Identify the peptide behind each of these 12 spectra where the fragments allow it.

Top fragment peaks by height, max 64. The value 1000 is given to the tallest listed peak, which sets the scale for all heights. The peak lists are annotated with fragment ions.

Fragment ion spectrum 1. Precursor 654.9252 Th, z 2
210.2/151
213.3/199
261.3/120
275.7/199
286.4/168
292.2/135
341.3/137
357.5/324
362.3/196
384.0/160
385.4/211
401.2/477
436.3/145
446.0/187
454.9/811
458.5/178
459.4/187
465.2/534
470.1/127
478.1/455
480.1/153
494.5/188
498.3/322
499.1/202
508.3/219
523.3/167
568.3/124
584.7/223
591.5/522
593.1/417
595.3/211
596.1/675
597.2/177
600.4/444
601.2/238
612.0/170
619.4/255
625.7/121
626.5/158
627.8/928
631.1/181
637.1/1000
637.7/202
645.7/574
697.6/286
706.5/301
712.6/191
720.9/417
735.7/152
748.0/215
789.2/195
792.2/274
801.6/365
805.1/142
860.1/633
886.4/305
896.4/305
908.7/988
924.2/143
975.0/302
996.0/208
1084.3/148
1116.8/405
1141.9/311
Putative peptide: unknown

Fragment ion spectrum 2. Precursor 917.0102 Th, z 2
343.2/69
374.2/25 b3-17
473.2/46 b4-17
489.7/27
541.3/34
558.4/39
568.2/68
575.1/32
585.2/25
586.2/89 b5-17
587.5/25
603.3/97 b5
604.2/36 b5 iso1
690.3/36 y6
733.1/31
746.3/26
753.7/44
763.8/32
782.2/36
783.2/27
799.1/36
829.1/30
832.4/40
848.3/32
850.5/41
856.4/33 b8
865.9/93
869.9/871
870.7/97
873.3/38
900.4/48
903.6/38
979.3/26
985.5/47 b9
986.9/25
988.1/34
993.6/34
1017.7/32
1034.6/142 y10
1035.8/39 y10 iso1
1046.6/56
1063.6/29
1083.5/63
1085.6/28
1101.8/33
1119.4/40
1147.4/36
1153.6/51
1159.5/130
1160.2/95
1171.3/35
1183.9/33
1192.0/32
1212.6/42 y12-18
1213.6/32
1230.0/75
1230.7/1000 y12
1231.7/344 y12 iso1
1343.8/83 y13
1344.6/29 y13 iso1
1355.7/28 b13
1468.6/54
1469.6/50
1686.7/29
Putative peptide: FNEVLPVGEGTLVIAFK
Conf.: confident
Also possible: none found
Molecular formula: C87H137N19O24
Precursor error: -1.4 ppm
Cleavages seen: 7 of 16
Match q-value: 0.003
Protein's organism: Oryza sativa

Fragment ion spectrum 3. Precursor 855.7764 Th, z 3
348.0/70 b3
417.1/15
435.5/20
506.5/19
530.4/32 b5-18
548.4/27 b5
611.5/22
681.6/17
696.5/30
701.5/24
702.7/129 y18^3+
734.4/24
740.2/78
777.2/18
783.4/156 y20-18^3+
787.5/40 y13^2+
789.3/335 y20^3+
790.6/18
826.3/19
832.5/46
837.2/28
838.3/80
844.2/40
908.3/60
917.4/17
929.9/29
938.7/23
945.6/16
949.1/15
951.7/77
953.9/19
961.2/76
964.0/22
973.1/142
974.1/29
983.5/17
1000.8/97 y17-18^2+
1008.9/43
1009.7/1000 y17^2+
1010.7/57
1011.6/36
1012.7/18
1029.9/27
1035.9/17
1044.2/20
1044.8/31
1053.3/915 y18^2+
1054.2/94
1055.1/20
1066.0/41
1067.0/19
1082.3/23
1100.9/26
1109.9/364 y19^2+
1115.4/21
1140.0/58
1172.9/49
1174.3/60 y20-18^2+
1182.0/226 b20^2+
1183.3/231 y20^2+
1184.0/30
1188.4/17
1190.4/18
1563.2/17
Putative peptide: AEFLSPSLFHFYDRPLNIVDGK
Conf.: fairly confident
Also possible: none found
Molecular formula: C121H177N29O33
Precursor error: +0.4 ppm
Cleavages seen: 6 of 21
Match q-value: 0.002
Protein's organism: Oryza sativa

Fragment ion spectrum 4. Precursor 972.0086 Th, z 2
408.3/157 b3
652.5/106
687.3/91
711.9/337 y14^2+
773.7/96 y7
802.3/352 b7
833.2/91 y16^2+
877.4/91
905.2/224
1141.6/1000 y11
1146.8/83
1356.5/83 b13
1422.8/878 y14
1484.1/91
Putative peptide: YDEIPLAPEAASVGLEIR
Conf.: fairly confident
Also possible: none found
Molecular formula: C87H139N21O29
Precursor error: -1.1 ppm
Cleavages seen: 6 of 17
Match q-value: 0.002

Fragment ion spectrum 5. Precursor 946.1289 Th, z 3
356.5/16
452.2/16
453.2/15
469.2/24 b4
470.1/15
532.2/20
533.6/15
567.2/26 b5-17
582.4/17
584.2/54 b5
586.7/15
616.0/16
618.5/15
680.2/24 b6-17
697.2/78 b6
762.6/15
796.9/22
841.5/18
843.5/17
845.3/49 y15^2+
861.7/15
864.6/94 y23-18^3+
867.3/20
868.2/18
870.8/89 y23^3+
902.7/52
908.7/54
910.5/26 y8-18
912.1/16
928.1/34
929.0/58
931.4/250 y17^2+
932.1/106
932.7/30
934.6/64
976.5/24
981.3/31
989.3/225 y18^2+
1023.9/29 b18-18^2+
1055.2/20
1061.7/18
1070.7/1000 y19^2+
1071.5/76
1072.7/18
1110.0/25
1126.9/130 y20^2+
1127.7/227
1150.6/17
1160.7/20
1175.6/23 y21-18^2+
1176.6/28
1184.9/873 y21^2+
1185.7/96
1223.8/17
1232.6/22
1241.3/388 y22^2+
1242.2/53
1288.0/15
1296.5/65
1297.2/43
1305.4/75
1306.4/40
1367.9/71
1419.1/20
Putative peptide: LNQLDIYDGDTSTEVEDRVEVQVAK
Conf.: fairly confident
Also possible: none found
Molecular formula: C120H194N32O47
Precursor error: -4.4 ppm
Cleavages seen: 8 of 24
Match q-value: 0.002

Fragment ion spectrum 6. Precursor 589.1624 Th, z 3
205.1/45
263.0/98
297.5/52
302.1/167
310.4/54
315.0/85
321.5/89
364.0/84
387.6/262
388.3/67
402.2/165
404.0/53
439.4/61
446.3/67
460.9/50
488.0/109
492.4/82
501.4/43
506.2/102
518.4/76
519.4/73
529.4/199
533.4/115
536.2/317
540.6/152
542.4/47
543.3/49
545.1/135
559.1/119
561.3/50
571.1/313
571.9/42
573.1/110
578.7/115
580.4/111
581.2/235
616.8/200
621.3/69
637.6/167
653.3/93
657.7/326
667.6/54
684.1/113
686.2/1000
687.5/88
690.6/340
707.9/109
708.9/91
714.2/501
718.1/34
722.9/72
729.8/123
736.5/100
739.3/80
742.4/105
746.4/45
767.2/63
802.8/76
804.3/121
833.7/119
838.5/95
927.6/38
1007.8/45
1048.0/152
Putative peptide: no reliable match

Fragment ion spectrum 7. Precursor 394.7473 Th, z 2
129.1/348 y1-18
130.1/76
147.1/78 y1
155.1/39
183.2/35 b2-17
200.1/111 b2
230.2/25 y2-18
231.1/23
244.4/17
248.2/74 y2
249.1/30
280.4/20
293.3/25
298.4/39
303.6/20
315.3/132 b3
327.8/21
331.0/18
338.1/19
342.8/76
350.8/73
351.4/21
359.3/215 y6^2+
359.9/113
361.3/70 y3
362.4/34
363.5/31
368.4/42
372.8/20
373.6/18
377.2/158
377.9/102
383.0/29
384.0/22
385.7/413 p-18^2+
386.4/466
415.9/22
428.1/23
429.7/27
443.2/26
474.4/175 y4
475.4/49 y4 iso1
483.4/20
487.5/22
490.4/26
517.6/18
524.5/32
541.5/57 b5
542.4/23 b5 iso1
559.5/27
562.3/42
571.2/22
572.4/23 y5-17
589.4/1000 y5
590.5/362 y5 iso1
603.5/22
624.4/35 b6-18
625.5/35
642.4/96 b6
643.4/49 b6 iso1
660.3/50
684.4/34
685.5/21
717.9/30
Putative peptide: AKDLLTK
Conf.: fairly confident
Also possible: none found
Molecular formula: C35H65N9O11
Precursor error: -0.4 ppm
Cleavages seen: 6 of 6
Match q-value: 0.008

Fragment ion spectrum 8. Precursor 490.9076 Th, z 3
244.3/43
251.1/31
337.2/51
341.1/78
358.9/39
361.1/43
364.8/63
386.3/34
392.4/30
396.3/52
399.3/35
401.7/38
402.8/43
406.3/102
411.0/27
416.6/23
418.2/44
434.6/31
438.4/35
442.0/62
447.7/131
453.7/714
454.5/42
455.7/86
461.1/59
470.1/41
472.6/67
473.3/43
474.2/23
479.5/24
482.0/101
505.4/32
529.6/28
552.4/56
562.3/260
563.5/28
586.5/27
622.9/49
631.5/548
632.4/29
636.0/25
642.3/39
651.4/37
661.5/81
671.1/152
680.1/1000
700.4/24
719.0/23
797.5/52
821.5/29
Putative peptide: unknown

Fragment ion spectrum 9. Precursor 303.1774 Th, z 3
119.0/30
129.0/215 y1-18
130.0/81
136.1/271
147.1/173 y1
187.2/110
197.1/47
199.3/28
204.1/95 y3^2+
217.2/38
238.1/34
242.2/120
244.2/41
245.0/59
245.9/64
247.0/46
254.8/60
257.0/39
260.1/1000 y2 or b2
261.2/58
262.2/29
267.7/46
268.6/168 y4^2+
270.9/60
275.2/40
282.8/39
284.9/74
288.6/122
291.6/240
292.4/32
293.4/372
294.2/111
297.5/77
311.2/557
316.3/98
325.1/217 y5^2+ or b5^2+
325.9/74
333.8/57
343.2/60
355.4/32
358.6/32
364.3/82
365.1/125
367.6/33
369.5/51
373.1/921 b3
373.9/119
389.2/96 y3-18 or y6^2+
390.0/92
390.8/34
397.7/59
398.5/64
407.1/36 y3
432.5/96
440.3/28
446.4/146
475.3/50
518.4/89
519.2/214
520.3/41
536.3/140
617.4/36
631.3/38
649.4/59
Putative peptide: MQLKM(+15.99)LK
Conf.: tentative
Also possible: M(+15.99)QLKMLK - doubtful

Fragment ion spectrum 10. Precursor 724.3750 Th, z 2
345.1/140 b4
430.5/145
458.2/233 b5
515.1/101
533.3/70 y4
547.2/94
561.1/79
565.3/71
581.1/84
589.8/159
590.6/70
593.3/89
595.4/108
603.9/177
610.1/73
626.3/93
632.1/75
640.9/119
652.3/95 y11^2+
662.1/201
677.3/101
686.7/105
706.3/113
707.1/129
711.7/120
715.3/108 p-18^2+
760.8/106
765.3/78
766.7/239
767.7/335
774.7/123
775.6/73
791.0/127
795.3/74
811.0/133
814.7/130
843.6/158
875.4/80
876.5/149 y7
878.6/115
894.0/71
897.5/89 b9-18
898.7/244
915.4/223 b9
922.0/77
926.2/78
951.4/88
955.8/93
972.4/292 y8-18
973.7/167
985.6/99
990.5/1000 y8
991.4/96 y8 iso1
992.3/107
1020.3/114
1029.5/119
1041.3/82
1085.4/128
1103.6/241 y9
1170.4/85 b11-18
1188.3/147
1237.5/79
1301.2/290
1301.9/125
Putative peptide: SGEAINTLESWIK
Conf.: confident
Also possible: none found
Molecular formula: C64H102N16O22
Precursor error: -0.0 ppm
Cleavages seen: 5 of 12
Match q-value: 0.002

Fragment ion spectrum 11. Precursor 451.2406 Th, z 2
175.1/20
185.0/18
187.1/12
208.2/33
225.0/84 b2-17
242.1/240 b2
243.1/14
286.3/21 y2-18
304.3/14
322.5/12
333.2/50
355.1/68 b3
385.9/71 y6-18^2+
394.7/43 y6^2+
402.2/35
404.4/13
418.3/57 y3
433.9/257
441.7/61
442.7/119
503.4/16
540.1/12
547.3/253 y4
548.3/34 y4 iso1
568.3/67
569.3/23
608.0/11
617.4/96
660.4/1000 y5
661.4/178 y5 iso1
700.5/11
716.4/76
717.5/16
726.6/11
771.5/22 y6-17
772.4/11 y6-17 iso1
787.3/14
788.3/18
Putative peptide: LQIENER
Conf.: confident
Also possible: none found
Molecular formula: C37H64N12O14
Precursor error: +0.2 ppm
Cleavages seen: 4 of 6
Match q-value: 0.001

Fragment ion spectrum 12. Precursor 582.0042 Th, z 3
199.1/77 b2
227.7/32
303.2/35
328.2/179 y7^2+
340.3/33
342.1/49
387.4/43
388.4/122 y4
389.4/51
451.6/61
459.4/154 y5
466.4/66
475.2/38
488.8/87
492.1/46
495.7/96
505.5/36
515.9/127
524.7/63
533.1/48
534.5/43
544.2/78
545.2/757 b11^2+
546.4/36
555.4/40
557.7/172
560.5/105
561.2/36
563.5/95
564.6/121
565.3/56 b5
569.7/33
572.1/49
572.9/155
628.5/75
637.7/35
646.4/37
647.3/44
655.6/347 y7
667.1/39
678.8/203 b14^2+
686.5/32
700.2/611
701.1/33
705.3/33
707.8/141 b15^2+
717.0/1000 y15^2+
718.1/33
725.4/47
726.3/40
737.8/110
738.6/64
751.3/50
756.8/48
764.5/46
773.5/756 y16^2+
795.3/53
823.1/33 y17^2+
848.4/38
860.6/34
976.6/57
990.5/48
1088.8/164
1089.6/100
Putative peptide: VVIPRPDPSGAPVAGVGR
Conf.: confident
Also possible: none found
Molecular formula: C77H130N24O22
Precursor error: +6.7 ppm
Cleavages seen: 8 of 17
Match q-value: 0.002
Protein's organism: Oryza sativa

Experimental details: Sampled organism(s): Oryza sativa. Proteolytic enzyme: trypsin. The mass spectrometer was LTQ Orbitrap. Expect fragment mass errors of up to 0.5 m/z.